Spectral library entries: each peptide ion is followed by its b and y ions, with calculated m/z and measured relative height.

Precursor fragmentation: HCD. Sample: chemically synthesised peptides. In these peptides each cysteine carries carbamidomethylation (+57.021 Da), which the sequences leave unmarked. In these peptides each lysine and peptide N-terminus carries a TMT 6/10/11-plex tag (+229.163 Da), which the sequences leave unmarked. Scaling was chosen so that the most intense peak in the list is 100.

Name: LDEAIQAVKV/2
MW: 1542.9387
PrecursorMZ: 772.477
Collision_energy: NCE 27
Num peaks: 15
343.254 27 b1
458.281 53 b2
475.344 28 y2
574.413 14 y3
587.324 23 b3
645.450 20 y4
658.361 16 b4
713.937 100 b9^2
886.592 11 y6
899.504 18 b6
957.629 15 y7
970.541 13 b7
1069.609 17 b8
1086.672 24 y8
1201.699 12 y9

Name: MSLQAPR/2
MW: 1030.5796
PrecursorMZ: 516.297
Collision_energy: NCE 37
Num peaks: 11
175.119 35 y1
272.172 31 y2
343.209 12 y3
361.211 28 b1
448.243 35 b2
471.267 10 y4
561.327 56 b3
584.352 10 y5
671.383 43 y6
689.385 100 b4
760.422 64 b5

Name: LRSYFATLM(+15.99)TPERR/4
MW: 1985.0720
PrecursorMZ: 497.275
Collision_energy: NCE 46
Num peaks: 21
166.114 34 y2^2
175.119 100 y1
230.635 2 y3^2
250.181 14 b2^2
279.161 43 y4^2
293.697 7 b3^2
329.685 5 y5^2
331.220 11 y2
343.254 13 b1
375.229 14 b4^2
448.763 24 b5^2
460.263 3 y3
484.282 33 b6^2
534.806 41 b7^2
557.315 12 y4
591.348 11 b8^2
658.363 4 y5
896.519 5 b5
967.556 4 b6
1068.604 4 b7
1181.688 3 b8